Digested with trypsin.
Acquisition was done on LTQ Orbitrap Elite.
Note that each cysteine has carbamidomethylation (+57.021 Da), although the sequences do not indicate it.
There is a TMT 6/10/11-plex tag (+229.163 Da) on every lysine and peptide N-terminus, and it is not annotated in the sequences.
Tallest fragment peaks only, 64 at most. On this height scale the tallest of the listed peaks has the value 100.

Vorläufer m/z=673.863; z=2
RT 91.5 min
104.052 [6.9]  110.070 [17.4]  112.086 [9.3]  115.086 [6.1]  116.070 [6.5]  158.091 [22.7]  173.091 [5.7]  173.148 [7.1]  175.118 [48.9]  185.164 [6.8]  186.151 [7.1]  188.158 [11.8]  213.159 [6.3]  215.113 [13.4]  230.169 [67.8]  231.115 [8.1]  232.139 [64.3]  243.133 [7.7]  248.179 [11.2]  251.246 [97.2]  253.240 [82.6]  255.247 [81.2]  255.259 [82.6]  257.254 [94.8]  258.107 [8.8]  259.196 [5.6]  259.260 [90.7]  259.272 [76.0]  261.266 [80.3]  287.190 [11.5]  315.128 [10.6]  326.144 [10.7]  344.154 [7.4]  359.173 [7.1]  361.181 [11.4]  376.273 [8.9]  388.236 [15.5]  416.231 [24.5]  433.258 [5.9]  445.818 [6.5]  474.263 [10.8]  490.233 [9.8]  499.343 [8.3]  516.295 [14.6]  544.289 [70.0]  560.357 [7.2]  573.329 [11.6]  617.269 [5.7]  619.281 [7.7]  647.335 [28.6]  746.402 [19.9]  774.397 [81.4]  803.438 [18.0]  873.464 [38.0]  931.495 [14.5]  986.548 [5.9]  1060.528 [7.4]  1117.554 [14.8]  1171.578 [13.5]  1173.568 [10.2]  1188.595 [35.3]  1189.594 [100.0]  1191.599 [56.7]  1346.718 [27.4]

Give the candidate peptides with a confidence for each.
1) GEQMVVIEGR, 99%

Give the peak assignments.
104.052 -> immonium M, 112.086 -> immonium R-NH3, 158.091 -> y1-NH3, 175.118 -> y1, 215.113 -> y2-NH3, 230.169 -> tag ion, 232.139 -> y2, 259.196 -> a1, 287.190 -> b1, 344.154 -> y3-NH3, 359.173 -> internal QMV, 361.181 -> y3, 388.236 -> a2, 416.231 -> b2, 474.263 -> y4, 516.295 -> a3, 544.289 -> b3, 573.329 -> y5, 746.402 -> a5, 774.397 -> b5, 803.438 -> y7, 873.464 -> b6, 931.495 -> y8, 986.548 -> b7, 1060.528 -> y9, 1346.718 -> prec

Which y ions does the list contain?
y1, y2, y3, y4, y5, y7, y8 and y9.

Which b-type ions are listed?
b1, b2, b3, b5, b6 and b7.

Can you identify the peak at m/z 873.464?
What appears at m/z 873.464 is b6, namely the first 6 residues (GEQMVV), charge 1+.

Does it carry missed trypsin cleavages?
Zero missed sites.